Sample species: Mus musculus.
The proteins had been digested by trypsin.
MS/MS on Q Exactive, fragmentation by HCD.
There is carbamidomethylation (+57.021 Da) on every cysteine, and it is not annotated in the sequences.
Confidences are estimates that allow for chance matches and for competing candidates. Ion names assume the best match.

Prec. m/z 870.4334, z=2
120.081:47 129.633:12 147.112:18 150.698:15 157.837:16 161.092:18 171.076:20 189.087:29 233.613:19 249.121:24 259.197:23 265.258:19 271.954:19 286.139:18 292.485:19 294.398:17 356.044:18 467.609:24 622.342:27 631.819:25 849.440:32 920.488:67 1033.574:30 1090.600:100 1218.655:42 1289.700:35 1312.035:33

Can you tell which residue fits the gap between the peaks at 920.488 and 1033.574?
The residue mass of leucine or isoleucine (L/I) is 113.084, which matches the gap of 113.086.

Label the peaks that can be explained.
120.081 -> imm(F) | 147.112 -> y(1) | 161.092 -> a(2) | 171.076 -> b(2)-H2O | 189.087 -> b(2) | 849.440 -> y(7) | 920.488 -> y(8) | 1033.574 -> y(9) | 1090.600 -> y(10) | 1218.655 -> y(12) | 1289.700 -> y(13)

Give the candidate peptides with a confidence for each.
- STFDAGAGIALNDNFVK - 99%

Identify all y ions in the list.
y1, y7, y8, y9, y10, y12 and y13.